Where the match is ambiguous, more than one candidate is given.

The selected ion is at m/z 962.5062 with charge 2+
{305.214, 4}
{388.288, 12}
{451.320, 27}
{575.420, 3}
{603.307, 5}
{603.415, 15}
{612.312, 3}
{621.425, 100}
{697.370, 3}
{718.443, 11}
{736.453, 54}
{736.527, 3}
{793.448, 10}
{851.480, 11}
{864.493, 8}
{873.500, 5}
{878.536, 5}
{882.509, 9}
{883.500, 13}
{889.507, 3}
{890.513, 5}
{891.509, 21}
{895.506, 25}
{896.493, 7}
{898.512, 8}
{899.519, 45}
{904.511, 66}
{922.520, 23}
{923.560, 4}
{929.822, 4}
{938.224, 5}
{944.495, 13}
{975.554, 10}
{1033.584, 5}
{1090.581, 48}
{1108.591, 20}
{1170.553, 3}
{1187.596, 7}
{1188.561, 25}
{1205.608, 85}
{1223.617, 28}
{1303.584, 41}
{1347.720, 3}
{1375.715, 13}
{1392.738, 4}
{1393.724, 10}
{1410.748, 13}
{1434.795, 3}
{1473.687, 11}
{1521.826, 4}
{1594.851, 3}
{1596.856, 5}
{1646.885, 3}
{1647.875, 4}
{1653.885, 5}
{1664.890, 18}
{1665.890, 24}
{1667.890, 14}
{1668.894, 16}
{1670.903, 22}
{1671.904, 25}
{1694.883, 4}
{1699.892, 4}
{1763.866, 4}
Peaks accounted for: 451.32 = y1 | 621.43 = y3 | 736.45 = y4 | 851.48 = y5 | 793.45 = b5 | 1188.56 = b8 | 1303.58 = b9 | 1473.69 = b11 | 603.42 = y3-H2O | 718.44 = y4-H2O | 1033.58 = y7-H3PO4 | 1434.80 = y11-H3PO4 | 889.51 = b6-NH3 | 975.55 = b7-H3PO4 | 1090.58 = b8-H3PO4 | 1170.55 = b8-H2O | 1205.61 = b9-H3PO4 | 603.31 = b9-H3PO4(2+) | 1375.72 = b11-H3PO4 | 305.21 = intact tag
Call: [TMTpro]-STSGRLS[Phospho]DDGIK[TMTpro] (98%)
Chemical formula: C65[13C]14H137N18[15N]4O30P; Error: +1.0 ppm; Intensity explained: 48%; Bond coverage: 5 of 11; Protein match: Ribonucleoside-diphosphate reductase (PF3D7_1437200, Q8IL94); Position in protein: 20-31; Organism: Plasmodium falciparum; Residues whose order the peaks leave open: S1-R5, L6-S7, G10-I11

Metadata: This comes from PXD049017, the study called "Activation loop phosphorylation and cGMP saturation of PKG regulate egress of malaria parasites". Sample species: Plasmodium falciparum 3D7. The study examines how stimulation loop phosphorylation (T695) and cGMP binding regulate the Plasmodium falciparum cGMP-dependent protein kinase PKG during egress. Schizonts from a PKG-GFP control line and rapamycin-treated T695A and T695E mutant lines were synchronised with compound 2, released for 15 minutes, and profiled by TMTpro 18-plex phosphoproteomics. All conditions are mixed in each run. Digestion of the proteins employed trypsin. Mass spectrometer: Orbitrap Eclipse. Fragmentation method: CID.